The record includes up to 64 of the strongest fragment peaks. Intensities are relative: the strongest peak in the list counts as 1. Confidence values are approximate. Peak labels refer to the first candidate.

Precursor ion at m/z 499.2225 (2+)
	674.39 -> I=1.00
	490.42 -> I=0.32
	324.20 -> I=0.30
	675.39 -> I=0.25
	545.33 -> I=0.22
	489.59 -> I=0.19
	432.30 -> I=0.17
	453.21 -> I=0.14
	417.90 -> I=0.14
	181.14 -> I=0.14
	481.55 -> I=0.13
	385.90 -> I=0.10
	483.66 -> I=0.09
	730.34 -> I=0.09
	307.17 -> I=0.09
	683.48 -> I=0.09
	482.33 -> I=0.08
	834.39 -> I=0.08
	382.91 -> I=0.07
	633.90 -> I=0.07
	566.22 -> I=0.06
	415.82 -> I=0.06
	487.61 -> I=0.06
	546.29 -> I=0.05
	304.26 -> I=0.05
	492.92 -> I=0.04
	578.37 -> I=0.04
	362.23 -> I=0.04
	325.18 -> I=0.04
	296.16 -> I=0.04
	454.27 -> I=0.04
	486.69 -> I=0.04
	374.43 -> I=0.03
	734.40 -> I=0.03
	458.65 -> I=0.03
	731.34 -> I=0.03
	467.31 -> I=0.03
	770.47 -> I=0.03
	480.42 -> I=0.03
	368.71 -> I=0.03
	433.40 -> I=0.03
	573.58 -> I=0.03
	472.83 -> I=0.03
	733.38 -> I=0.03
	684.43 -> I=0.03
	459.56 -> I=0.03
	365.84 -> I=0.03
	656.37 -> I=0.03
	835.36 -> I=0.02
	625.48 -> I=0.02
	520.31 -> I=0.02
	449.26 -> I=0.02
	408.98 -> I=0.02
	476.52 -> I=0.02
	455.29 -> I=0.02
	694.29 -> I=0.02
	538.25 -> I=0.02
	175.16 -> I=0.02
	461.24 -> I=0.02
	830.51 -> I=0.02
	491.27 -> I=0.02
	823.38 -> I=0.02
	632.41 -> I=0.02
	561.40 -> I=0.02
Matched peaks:
175.16	y1
296.16	a2
304.26	y2
307.17	b2-NH3
324.20	b2
417.90	y6++
432.30	y3
433.40	y3 13C
453.21	b3
454.27	b3 13C
490.42	precursor-H2O++
538.25	a4
545.33	y4
546.29	y4 13C
566.22	b4
656.37	y5-H2O
674.39	y5
675.39	y5 13C
694.29	b5
823.38	b6
834.39	y6
835.36	y6 13C
Candidate: YC[+57.0215]EIQER, probability 0.99
Modified residues: carbamidomethylation on C2; Molecular formula: C41H64N12O15S; Monoisotopic mass: 996.4335 Da; Precursor mass error: -3.0 ppm; Explained intensity: 61%; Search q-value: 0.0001; Neutral mass: 996.430 Da

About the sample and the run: In terms of species, the sample is from Magallana gigas. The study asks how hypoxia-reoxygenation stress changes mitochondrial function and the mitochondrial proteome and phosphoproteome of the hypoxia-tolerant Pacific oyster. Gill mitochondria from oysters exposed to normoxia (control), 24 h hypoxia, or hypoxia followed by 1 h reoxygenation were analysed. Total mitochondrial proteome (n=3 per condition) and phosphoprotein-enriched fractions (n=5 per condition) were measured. Proteins were cut into peptides with trypsin. Fragments were measured at unit resolution, so match them within 0.5 m/z.